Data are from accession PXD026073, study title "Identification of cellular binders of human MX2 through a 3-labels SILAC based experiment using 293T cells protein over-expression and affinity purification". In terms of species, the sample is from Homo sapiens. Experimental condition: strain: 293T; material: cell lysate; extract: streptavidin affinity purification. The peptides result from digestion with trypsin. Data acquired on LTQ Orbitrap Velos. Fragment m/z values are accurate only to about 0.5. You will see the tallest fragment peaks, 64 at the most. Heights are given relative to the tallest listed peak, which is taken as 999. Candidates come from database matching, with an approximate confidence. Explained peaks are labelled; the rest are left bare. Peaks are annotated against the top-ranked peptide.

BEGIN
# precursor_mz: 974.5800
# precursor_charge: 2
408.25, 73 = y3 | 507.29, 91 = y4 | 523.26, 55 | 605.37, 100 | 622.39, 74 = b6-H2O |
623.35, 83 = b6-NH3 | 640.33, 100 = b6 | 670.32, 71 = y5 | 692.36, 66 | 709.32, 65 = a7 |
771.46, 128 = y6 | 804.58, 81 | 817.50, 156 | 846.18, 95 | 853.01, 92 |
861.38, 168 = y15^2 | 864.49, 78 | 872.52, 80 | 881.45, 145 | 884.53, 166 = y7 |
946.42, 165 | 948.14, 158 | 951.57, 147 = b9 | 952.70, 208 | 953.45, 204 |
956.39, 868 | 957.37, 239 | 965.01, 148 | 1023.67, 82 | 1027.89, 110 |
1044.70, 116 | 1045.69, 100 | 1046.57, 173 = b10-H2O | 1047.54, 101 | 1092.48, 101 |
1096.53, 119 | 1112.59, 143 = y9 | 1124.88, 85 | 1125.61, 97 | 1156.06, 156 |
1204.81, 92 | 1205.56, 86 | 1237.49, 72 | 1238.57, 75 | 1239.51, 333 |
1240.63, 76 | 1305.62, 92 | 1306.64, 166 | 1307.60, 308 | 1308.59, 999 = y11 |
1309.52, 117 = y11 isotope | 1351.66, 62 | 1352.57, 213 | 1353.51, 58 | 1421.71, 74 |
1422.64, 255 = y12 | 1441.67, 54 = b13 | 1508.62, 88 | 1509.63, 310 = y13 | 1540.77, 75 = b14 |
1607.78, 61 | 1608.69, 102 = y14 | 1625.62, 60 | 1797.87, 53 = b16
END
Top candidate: LLIVSNPVDILTYVAWK(+4)
Est. probability: 75%
Also possible: LIIVSNPVDILTYVAWK(+4) [20%]
Precursor neutral mass: 1947.145 Da